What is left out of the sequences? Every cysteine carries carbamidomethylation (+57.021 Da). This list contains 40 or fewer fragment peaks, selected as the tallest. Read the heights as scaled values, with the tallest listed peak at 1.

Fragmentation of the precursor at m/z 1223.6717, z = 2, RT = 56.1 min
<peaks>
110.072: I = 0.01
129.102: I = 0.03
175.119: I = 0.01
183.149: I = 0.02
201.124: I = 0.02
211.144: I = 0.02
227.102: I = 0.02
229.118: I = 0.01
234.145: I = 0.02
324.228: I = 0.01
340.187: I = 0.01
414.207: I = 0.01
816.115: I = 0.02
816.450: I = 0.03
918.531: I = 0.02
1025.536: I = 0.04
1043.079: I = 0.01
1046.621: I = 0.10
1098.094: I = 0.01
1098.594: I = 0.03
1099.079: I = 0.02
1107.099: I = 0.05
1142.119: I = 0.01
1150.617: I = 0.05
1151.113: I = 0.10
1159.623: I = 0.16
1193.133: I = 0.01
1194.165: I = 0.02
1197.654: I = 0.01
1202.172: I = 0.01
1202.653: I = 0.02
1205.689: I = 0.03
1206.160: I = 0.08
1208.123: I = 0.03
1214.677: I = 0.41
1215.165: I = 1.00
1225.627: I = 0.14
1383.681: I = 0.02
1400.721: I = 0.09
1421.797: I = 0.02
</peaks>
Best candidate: QREQQLLEFLDRLTSLLESK (confidence 0.90)
Formula: C107H180N30O35
Theoretical neutral mass: 2445.3227 Da
Error: +2.5 ppm
Intensity explained: 59%
Backbone bonds with an ion: 5 of 19
Precursor neutral mass: 2445.329 Da
Assigned peaks: 129.10 is y1-H2O, 201.12 is int SL, 229.12 is int LD, 234.15 is y2, 414.21 is b3, 1025.54 is b8, 1046.62 is y9, 1098.09 is b18-H2O^2+, 1098.59 is b18-NH3^2+, 1107.10 is b18^2+, 1150.62 is b19^2+, 1151.11 is b19^2+ isotope, 1215.17 is precursor-NH3^2+, 1383.68 is b11-NH3, 1400.72 is b11, 1421.80 is y12

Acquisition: Species sampled: Homo sapiens. The proteins were cleaved with trypsin. Fragmentation mode: HCD.